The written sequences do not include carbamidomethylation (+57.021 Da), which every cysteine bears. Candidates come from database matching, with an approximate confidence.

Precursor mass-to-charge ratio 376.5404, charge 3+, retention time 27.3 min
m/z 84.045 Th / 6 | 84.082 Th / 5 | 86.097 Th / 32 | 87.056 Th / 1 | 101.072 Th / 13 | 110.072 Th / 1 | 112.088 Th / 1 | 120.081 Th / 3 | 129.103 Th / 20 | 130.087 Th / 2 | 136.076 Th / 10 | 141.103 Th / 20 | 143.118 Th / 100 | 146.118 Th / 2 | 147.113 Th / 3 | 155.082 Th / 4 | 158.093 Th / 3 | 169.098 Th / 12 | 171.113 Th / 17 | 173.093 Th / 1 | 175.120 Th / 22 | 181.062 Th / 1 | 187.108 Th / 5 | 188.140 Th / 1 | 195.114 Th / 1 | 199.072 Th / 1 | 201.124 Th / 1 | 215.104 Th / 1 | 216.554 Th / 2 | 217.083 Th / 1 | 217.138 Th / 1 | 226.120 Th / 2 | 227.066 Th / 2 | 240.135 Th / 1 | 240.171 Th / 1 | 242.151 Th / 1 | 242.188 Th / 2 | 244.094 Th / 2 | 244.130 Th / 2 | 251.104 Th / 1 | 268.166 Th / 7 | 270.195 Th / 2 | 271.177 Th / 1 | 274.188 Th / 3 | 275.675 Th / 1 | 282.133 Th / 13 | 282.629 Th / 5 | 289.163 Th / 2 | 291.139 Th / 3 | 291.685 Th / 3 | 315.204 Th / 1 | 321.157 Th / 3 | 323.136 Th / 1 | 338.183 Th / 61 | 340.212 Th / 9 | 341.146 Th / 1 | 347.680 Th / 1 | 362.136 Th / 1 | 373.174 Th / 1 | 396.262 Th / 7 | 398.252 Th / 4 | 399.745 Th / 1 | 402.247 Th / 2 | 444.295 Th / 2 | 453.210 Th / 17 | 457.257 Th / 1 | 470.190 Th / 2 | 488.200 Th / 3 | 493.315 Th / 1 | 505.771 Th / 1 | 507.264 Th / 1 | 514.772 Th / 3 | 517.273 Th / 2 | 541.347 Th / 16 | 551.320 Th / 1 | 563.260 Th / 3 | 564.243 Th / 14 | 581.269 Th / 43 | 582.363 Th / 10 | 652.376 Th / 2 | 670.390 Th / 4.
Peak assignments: 175.120 [y1+ +R]; 274.188 [y2+ +V]; 444.295 [y4+ +GI]; 541.347 [y5+ +P]; 271.177 [y5++]; 670.390 [y6+ +E]; 399.745 [y7++ +K]; 457.257 [y8++ +D]; 514.772 [y9++ +D]; 215.104 [b2+ +VD]; 158.093 [y1-NH3+]; 652.376 [y6-H2O+]; 505.771 [y9-H2O++]; 187.108 [a2+]; 84.045 [E-H2O immonium]; 84.082 [K-NH3 immonium]; 86.097 [L/I immonium]; 112.088 [R-NH3 immonium]
Sequences that fit:
- VDDKEPGIVR (99%)
Modified residues: none
Precursor error: +1.0 ppm
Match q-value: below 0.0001
From protein: RPN1 N-terminal domain-containing protein (Esi_0044_0001, D8LN95)
Location: 86-95
Taxon: Ectocarpus siliculosus
Neutral mass: 1126.599 Da
Order not shown by the fragments: G7-I8

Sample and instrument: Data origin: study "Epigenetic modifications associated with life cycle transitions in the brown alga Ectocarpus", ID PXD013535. The sample comes from Ectocarpus siliculosus. Sample details: strain: Ec32; material: histones from isolated nuclei; extract: acid-extracted histones, SDS-PAGE gel band, protease digest. The peptides result from digestion with trypsin. The measurements used Q Exactive HF-X as the mass spectrometer and HCD for fragmentation.